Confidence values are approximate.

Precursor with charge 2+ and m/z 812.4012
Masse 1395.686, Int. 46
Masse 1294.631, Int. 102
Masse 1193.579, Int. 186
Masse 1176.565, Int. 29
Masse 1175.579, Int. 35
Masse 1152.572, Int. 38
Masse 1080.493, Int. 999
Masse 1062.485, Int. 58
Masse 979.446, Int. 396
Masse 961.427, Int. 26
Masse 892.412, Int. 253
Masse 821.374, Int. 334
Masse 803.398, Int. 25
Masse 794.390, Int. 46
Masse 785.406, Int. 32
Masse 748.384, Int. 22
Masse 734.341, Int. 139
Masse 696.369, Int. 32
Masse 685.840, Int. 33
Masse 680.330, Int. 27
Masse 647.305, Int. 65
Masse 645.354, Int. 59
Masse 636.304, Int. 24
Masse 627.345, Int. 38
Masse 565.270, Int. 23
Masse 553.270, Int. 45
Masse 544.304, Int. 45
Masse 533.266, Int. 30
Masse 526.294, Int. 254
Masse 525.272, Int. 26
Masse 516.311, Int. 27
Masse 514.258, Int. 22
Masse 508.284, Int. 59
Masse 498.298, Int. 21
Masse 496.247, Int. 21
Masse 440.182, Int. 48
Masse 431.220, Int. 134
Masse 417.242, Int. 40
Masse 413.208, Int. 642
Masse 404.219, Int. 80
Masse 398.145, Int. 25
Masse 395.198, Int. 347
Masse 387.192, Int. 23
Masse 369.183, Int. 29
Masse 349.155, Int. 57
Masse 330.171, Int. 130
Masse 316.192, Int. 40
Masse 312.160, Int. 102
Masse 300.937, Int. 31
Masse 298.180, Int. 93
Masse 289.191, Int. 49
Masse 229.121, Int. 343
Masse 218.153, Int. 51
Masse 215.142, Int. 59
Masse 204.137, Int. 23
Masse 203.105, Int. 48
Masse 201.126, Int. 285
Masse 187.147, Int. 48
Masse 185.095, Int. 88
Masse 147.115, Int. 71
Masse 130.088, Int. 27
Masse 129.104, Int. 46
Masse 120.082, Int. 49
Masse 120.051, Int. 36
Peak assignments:
147.12  y1 +K
218.15  y2 +A
289.19  y3 +A
404.22  y4 +D
533.27  y5 +E
647.31  y6 +N
734.34  y7 +S
821.37  y8 +S
892.41  y9 +A
979.45  y10 +S
1080.49  y11 +T
1193.58  y12 +I
1294.63  y13 +T
1395.69  y14 +T
229.12  b2 +DI
330.17  b3 +T
431.22  b4 +T
544.30  b5 +I
645.35  b6 +T
129.10  y1-H2O
130.09  y1-NH3
387.19  y4-NH3
961.43  y10-H2O
1062.49  y11-H2O
1175.58  y12-H2O
312.16  b3-H2O
413.21  b4-H2O
526.29  b5-H2O
627.35  b6-H2O
785.41  b8-H2O
201.13  a2
516.31  a5
803.40  prec-H2O 2+
185.10  internal TT-H2O
187.15  internal IT-CO
203.11  internal TT
215.14  internal IT
298.18  internal ITT-H2O
316.19  internal ITT
417.24  internal TTIT
Top hit: DITTITSASSNEDAAK
Match probability: 99%
Modified residues: none | Formula: C65H110N18O30 | Share of listed intensity explained: 83% | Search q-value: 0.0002 | Protein's organism: Carnobacterium maltaromaticum | Precursor neutral mass: 1622.788 Da

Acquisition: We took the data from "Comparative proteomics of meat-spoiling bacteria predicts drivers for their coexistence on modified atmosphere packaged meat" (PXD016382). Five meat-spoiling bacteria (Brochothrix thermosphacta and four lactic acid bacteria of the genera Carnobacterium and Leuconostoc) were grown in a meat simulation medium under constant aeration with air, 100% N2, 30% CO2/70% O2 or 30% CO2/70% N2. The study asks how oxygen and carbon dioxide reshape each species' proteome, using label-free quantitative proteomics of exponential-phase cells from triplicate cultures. The sample: material: bacterial cells; medium: meat simulation medium; time: exponential growth phase. For digestion, trypsin was used. The mass spectrometer used was Q Exactive HF-X, with HCD as the fragmentation method.